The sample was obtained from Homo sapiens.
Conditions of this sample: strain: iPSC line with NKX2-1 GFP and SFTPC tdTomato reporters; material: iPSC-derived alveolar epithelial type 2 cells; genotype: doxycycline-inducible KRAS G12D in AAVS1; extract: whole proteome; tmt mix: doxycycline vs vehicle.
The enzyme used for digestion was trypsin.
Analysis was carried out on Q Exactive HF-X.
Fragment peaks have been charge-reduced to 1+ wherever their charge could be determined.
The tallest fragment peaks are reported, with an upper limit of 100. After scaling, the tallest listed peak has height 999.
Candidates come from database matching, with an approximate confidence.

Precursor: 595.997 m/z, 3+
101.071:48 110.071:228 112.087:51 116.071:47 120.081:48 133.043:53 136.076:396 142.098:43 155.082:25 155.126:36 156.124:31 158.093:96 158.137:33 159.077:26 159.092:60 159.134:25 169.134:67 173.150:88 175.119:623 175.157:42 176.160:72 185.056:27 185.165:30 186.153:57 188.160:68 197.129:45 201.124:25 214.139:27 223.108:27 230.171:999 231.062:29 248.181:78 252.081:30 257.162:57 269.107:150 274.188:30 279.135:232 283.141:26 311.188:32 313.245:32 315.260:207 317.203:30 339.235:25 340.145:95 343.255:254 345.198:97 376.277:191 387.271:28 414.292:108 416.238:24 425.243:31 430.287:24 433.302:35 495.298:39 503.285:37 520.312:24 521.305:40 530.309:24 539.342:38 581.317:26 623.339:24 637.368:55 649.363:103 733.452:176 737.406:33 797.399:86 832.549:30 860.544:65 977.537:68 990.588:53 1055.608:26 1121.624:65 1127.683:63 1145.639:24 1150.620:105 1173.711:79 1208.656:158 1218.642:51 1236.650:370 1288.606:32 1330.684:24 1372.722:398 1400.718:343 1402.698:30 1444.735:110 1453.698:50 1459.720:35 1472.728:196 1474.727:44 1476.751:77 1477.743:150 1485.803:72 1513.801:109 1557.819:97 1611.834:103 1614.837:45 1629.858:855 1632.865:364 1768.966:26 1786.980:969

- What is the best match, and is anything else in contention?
  [TMT6plex]-LC[Carbamidomethyl]K[TMT6plex]EC[Carbamidomethyl]SYLVR
Posterior probability: 99%

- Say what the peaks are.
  {"112.09": "Imm-R-NH3", "133.04": "Imm-C(cam)", "136.08": "Imm-Y", "158.09": "y(1)-NH3", "175.12": "y(1)", "230.17": "cleaved tag", "257.16": "y(2)-NH3", "274.19": "y(2)", "315.26": "a(1)", "343.26": "b(1)", "387.27": "y(3)", "495.30": "b(4) 2+", "503.29": "b(2)", "637.37": "y(5)", "797.40": "y(6)", "832.55": "a(3)", "860.54": "b(3)", "1208.66": "a(6)", "1218.64": "b(6)-H2O", "1236.65": "b(6)"}

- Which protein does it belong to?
  SH2 domain-containing adapter protein B (SHB, Q15464), residues 426 to 435.

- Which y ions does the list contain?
  y1, y2, y3, y5 and y6.

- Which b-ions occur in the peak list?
  b1, b2, b3, b4 and b6.

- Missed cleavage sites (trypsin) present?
  Cleavage was missed after K3, for a total of 1.